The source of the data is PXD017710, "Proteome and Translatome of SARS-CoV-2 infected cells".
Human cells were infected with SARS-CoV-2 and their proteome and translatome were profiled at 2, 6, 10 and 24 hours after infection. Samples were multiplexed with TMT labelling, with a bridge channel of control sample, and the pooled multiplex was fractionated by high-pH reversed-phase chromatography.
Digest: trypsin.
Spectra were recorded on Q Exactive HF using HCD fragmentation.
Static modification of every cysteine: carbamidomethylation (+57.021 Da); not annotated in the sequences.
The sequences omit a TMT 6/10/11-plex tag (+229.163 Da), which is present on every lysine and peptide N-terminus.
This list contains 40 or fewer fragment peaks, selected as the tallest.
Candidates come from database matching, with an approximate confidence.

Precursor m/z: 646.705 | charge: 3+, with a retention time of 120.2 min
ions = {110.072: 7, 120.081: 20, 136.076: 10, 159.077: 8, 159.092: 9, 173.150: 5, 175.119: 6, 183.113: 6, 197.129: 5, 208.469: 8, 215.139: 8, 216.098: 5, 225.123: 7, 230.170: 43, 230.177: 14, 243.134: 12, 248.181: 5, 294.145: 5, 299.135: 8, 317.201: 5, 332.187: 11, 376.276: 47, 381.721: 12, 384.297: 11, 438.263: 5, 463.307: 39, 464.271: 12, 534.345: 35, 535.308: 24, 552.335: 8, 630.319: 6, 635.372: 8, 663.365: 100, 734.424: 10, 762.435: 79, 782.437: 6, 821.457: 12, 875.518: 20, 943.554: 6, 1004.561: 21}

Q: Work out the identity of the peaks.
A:
376.276	y1
463.307	y2
534.345	y3
734.424	y5
821.457	y6
317.201	b1
464.271	b2
535.308	b3
663.365	b4
762.435	b5
875.518	b6
1004.561	b7
635.372	a4
159.077	int. SA
215.139	int. LE-CO
225.123	int. LE-H2O
243.134	int. LE
120.081	F immonium
230.170	intact tag

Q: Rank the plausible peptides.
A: SFAQVLELSAEASK, confident

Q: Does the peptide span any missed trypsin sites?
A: Missed sites: 0.

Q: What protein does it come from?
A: HAUS augmin-like complex subunit 8 (HAUS8, Q9BT25), residues 311 to 324.

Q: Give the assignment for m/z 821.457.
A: You are looking at y6 at m/z 821.457, which corresponds to the last 6 residues (SAEASK), charge 1+.

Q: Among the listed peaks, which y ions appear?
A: y1, y2, y3, y5 and y6.